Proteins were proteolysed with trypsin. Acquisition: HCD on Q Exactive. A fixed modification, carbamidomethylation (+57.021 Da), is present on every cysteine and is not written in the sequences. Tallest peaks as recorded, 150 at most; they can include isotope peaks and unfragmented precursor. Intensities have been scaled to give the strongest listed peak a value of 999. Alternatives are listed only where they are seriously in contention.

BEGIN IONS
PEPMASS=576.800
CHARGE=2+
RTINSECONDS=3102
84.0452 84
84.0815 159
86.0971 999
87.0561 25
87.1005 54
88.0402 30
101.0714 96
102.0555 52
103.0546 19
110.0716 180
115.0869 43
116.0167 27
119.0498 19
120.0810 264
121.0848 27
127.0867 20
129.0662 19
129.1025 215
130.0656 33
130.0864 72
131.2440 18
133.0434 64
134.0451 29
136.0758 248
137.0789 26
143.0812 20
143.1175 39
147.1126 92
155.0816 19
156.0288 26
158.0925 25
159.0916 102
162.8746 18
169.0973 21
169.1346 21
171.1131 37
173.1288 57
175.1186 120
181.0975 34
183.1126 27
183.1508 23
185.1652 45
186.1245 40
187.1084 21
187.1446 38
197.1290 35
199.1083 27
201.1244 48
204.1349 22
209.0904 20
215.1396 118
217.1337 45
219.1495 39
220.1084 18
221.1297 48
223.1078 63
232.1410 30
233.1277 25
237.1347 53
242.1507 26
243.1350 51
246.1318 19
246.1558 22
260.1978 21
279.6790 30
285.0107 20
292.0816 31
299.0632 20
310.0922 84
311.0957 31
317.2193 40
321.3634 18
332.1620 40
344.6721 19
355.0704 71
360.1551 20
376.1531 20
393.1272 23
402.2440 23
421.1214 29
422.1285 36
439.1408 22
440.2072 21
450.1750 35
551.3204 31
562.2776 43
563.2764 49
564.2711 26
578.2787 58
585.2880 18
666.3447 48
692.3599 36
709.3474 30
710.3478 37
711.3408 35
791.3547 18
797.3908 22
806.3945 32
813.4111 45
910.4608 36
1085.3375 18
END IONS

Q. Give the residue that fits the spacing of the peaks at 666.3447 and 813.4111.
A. The gap equals 147.0664 and corresponds to phenylalanine (F), which has a residue mass of 147.0684.

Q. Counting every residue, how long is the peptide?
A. Its length is 10 residues.

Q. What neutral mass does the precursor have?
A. 1151.585 Da [(m/z − 1.00728) × 2].

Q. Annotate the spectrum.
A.
y1 +K: 147.1126
y2 +L: 260.1978
y3 +G: 317.2193
y5 +AY: 551.3204
y6 +D: 666.3447
y7 +F: 813.4111
y8 +P: 910.4608
b2 +IE: 243.1350
y1-H2O: 129.1025
y1-NH3: 130.0864
a2: 215.1396
int. PFD: 360.1551
imm. E-H2O: 84.0452
imm. K-NH3: 84.0815
imm. L/I: 86.0971
imm. D: 88.0402
imm. E: 102.0555
imm. F: 120.0810
imm. Y: 136.0758
imm. L/I iso1: 87.1005
imm. F iso1: 121.0848
imm. Y iso1: 137.0789

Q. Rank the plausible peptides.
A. IEPFDAYGLK
Conf.: 0.99